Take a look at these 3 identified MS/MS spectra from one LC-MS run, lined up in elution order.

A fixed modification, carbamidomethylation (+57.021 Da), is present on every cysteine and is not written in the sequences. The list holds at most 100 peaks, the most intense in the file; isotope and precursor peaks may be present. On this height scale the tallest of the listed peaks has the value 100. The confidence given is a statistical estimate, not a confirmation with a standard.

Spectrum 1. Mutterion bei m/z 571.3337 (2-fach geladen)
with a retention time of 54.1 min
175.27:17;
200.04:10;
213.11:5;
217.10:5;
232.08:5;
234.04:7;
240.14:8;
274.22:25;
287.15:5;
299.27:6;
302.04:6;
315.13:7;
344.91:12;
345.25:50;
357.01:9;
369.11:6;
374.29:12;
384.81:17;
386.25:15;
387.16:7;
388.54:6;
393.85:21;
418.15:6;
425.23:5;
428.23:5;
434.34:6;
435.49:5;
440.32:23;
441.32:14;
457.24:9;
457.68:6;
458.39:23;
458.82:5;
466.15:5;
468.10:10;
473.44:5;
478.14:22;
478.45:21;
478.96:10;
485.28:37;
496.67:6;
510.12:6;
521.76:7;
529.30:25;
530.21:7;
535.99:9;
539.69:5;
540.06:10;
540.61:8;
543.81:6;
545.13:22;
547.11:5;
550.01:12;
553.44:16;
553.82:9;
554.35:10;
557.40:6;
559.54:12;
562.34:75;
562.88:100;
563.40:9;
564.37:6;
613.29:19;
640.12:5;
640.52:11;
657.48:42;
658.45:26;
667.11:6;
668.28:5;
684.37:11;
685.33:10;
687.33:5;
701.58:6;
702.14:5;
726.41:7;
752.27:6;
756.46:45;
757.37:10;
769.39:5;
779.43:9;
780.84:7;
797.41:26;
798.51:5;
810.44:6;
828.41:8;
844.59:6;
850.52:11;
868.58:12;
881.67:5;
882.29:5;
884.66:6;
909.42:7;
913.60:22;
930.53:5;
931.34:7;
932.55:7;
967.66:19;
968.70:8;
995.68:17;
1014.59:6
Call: VSAQVQALAVR [0.99]
PTMs: none | Calculated mass: 1140.6615 Da | Matched intensity: 43% | Species: Prymnesium parvum | Order taken from the database: V1-S2
Peak assignments:
175.27	y1
240.14	b3-H2O
274.22	y2
345.25	y3
369.11	b4-NH3
386.25	b4
440.32	y4-H2O
458.39	y4
478.45	y9++
485.28	b5
529.30	y5
530.21	y5 M+1
562.34	prec-H2O++
613.29	b6
657.48	y6
684.37	b7
756.46	y7
757.37	y7 M+1
779.43	b8-H2O
797.41	b8
798.51	b8 M+1
850.52	b9-H2O
868.58	b9
884.66	y8
967.66	b10
968.70	b10 M+1

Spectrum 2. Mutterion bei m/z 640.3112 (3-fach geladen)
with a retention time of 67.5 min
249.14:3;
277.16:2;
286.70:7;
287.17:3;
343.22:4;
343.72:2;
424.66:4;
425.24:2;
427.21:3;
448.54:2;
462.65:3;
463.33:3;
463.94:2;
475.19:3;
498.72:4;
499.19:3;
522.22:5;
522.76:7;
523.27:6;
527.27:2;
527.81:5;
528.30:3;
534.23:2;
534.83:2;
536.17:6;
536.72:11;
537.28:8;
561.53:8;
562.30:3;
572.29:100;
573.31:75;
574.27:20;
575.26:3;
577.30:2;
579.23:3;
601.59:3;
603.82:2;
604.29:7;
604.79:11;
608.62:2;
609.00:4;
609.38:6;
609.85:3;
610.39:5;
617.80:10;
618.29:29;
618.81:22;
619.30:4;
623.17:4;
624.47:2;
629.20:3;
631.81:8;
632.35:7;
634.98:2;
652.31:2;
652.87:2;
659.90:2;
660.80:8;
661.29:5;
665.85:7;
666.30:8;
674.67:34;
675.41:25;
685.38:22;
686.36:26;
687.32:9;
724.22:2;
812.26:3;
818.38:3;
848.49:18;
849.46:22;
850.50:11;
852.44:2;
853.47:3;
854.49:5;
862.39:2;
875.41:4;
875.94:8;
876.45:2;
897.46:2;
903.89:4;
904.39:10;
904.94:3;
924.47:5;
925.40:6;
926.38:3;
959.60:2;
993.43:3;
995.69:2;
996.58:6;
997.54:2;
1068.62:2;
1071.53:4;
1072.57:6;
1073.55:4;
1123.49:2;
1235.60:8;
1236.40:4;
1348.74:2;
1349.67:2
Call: IGDTSNHGAAFYLPEQAK [0.99]
PTMs: none | Calculated mass: 1917.9221 Da | Matched intensity: 28% | Species: Prymnesium parvum | Order taken from the database: I1-N6, H7-A9, E15-K18
Peak assignments:
427.21	b9++
475.19	y4
536.72	b11++
572.29	y5
617.80	b12++
666.30	y12++
674.67	b13++
685.38	y6
848.49	y7
853.47	b9
924.47	b10
1071.53	b11

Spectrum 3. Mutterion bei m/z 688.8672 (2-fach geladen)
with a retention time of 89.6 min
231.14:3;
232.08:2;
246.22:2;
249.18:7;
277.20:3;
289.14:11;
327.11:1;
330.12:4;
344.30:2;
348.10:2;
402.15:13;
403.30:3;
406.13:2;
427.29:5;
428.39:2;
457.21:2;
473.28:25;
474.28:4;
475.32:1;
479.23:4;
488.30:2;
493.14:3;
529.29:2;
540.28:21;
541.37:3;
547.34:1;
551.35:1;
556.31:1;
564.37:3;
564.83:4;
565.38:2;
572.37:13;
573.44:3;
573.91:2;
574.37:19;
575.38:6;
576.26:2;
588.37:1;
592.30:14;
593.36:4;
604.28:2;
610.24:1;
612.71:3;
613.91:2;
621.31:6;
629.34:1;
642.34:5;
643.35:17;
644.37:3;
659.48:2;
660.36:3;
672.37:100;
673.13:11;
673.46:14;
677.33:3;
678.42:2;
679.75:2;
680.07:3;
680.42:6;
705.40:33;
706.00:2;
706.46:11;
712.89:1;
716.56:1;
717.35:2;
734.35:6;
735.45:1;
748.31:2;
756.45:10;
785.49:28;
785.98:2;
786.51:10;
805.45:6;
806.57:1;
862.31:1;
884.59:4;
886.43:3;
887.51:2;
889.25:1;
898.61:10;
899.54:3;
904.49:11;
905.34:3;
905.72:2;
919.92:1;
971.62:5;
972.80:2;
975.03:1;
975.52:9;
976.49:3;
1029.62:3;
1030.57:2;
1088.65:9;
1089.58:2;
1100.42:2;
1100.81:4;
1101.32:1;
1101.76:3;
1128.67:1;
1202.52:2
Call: FTVMLLPSGNAAR [0.99]
PTMs: none | Calculated mass: 1375.7282 Da | Matched intensity: 40% | Species: Prymnesium parvum | Order taken from the database: F1-T2, P7-S8, G9-R13
Peak assignments:
231.14	b2-H2O
249.18	b2
479.23	b4
488.30	y5
564.37	a5
564.83	y11++
574.37	b5-H2O
592.30	b5
593.36	b5 M+1
672.37	y7
705.40	b6
785.49	y8
898.61	y9
899.54	y9 M+1
1029.62	y10
1030.57	y10 M+1

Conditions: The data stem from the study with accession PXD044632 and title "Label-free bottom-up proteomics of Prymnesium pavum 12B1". Source organism: Prymnesium parvum. Sample details: strain: 12B1; material: lyophilized cell pellet; extract: tryptic peptides (urea/SDS lysate). Proteins were subjected to digestion with trypsin. Which instrument and fragmentation? Orbitrap Fusion and CID. Fragment m/z values are accurate only to about 0.5.